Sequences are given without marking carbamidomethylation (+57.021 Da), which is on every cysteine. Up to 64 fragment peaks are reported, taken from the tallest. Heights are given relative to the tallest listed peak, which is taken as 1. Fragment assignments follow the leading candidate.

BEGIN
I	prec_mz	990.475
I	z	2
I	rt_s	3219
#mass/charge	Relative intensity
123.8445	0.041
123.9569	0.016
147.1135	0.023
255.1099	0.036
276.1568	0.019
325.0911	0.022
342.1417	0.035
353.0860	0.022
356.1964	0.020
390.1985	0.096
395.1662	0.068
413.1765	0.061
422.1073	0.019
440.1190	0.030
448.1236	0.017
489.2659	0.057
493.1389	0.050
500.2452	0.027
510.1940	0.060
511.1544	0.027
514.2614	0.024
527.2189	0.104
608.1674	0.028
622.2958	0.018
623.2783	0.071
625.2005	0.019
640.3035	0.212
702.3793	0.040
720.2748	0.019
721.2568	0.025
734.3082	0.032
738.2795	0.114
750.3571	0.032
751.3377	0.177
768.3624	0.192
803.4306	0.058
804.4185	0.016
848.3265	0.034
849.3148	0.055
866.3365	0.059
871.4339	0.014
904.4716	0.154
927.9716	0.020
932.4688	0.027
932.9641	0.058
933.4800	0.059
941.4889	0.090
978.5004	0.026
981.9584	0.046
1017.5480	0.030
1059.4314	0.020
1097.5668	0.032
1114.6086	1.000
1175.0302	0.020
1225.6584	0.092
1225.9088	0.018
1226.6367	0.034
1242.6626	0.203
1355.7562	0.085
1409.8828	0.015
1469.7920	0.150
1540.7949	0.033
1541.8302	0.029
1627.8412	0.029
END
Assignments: 147.1135 [y1], 255.1099 [b3-H3PO4], 276.1568 [y2], 325.0911 [a3], 342.1417 [b4-H3PO4], 353.0860 [b3], 390.1985 [y3], 413.1765 [b5-H3PO4], 422.1073 [b4-H2O], 440.1190 [b4], 489.2659 [y4], 493.1389 [b5-H2O], 511.1544 [b5], 527.2189 [b6-H3PO4], 608.1674 [b6-NH3], 625.2005 [b6], 640.3035 [b7-H3PO4], 702.3793 [y6], 720.2748 [b7-H2O], 721.2568 [b7-NH3], 738.2795 [b7], 768.3624 [b8-H3PO4], 803.4306 [y7], 848.3265 [b8-H2O], 849.3148 [b8-NH3], 866.3365 [b8], 904.4716 [y8], 941.4889 [precursor-H3PO4++], 978.5004 [b10-H3PO4], 981.9584 [precursor-NH3++], 1017.5480 [y9], 1059.4314 [b10-NH3], 1097.5668 [y10-NH3], 1114.6086 [y10], 1225.6584 [y11-NH3], 1242.6626 [y11], 1355.7562 [y12], 1469.7920 [y13], 1627.8412 [y15]
What it could be:
1. S(+79.97)ANSANLQPITTNVVNEK, probability 0.98
Chemical formula: C79H135N24O33P
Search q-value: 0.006
Order taken from the database: S1-N3, N13-V14

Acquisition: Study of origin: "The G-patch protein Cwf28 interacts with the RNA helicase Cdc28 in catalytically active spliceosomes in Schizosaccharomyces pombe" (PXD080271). Species of origin: Schizosaccharomyces pombe. Experimental condition: strain: h- cwf28-TAP::KanMX4; genotype: Cwf28 C-terminally TAP-tagged; material: tandem affinity purification eluate from cells; treatment: bait: Cwf28-TAP; medium: YE + 5S, 32 °C; extract: tandem affinity purification, tryptic digest. Proteolytic enzyme: trypsin. Spectra were recorded on LTQ Orbitrap Elite using HCD fragmentation.